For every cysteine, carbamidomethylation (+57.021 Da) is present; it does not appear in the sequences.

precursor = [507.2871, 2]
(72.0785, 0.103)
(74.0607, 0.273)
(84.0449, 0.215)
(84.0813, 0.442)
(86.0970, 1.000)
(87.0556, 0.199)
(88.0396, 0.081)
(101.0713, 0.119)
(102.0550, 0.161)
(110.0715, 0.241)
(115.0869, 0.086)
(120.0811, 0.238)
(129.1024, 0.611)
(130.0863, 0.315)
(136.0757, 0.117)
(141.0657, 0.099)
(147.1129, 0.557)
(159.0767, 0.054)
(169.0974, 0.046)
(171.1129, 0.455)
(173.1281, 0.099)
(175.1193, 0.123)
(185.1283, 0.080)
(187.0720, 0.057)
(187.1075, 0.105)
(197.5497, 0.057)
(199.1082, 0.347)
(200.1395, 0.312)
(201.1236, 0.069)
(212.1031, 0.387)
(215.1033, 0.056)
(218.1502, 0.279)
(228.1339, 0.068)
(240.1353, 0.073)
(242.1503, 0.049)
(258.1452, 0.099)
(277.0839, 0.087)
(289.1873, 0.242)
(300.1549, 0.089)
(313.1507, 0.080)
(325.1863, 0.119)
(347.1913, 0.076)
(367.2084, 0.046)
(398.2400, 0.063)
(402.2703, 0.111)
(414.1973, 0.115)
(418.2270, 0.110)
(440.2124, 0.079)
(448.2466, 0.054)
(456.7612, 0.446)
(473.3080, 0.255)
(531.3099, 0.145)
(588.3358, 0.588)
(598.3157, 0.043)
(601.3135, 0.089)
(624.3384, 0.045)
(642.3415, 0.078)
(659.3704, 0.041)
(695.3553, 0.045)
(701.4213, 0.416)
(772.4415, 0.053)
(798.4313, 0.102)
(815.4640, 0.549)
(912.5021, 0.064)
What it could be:
- TPNIDALAAK, probability 99%
Chemical formula: C44H76N12O15
Protein: Choline-sulfatase (SMACR_01636, A0A8S9A1D4)
Position in protein: 92-101
Measured neutral mass: 1012.560 Da
Peak labels:
86.10,L/I immonium
129.10,y1-H2O
588.34,y6
147.11,y1
815.46,y8
171.11,a2
456.76,y9^2
84.08,K-NH3 immonium
701.42,y7
212.10,int PN
199.11,b2
130.09,y1-NH3
200.14,y2-H2O
218.15,y2
74.06,a1
473.31,y5
289.19,y3
87.06,N immonium
325.19,int PNI
414.20,int NIDA
402.27,y4
798.43,y8-NH3
300.15,int IDA
88.04,D immonium
185.13,int AL
313.15,b3
440.21,int PNID
201.12,y2-NH3
228.13,int NI
187.07,int DA
448.25,y9-NH3^2
159.08,int DA-CO
624.34,int PNIDAL

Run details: Sampled organism(s): Sordaria macrospora. Experimental condition: strain: R19027 (wild type); genotype: wild type; genome: PRJNA391581; material: mycelium; time: 7 days; medium: BMM liquid medium; method: trypsin digestion, pH 8. Proteolysis was carried out with trypsin.